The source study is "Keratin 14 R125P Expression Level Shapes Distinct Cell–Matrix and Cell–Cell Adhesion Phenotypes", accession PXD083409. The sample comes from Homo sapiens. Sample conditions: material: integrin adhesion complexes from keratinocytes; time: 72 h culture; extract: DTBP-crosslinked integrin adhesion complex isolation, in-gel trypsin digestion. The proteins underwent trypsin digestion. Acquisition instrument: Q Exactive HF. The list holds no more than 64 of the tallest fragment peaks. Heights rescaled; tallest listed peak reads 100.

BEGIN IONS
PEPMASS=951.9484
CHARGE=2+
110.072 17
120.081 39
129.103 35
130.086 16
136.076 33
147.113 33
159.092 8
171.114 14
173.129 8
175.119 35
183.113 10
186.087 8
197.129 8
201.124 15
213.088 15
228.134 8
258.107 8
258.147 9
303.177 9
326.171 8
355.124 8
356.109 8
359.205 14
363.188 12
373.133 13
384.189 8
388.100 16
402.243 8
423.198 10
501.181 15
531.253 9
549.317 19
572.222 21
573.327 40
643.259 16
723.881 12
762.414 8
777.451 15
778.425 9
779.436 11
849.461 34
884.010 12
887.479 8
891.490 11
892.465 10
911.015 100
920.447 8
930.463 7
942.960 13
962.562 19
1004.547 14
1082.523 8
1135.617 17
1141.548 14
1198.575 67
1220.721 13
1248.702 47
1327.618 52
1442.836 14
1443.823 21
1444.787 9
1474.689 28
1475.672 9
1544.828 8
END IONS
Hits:
- DAEMDRIFANTESYLK 60%
Marked peaks: imm(F) = 120.081 | y1-H2O = 129.103 | imm(Y) = 136.076 | y1 = 147.113 | y1-NH3 = 130.086 | precursor-H2O(2+) = 942.960